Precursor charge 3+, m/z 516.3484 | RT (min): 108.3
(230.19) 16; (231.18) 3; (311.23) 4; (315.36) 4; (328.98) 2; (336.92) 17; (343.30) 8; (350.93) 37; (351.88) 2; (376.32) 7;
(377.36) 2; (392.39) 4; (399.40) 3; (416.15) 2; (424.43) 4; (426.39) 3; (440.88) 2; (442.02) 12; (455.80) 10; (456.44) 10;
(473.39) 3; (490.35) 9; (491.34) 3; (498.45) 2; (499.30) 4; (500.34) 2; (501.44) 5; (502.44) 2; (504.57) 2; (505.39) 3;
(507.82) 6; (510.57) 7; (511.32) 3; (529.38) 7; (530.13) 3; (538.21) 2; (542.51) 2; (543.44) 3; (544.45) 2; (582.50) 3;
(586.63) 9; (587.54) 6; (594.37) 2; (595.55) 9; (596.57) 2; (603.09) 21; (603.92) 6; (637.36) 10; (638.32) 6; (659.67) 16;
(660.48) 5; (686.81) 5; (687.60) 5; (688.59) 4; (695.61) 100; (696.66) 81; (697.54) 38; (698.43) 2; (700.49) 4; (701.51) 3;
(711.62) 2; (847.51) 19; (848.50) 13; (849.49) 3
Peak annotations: 315.36 a1, 343.30 b1, 350.93 b2++, 376.32 y1, 377.36 y1 M+1, 424.43 y5++, 455.80 b4++, 490.35 y2, 491.34 y2 M+1, 529.38 b5++, 586.63 b6++, 603.09 y6++, 637.36 y3, 700.49 b2, 847.51 y5
Peptide candidates:
1) [+229.1629]-LK[+229.1629]PLFNK[+229.1629], 99%
Modifications: a TMT 6/10/11-plex tag on the N-terminus, a TMT 6/10/11-plex tag on K2 and a TMT 6/10/11-plex tag on K7
Elemental formula: C66[13C]12H130N13[15N]3O15
Monoisotopic mass: 1546.0215 Da
Precursor error: +1.2 ppm
Explained intensity: 26%
From protein: Cation-dependent mannose-6-phosphate receptor (M6PR, P20645)
Taxon: Homo sapiens

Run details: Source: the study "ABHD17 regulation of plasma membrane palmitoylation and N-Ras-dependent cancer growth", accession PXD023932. Biological source: Homo sapiens. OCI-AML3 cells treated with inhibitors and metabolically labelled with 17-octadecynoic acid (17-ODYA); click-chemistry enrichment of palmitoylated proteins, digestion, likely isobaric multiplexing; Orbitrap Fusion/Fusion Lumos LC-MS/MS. Recorded for this sample: strain: OCI-AML3; material: cells. Digestion was done with trypsin. The spectra were recorded with CID fragmentation. Fragment masses are of low resolution, good to about 0.5 m/z.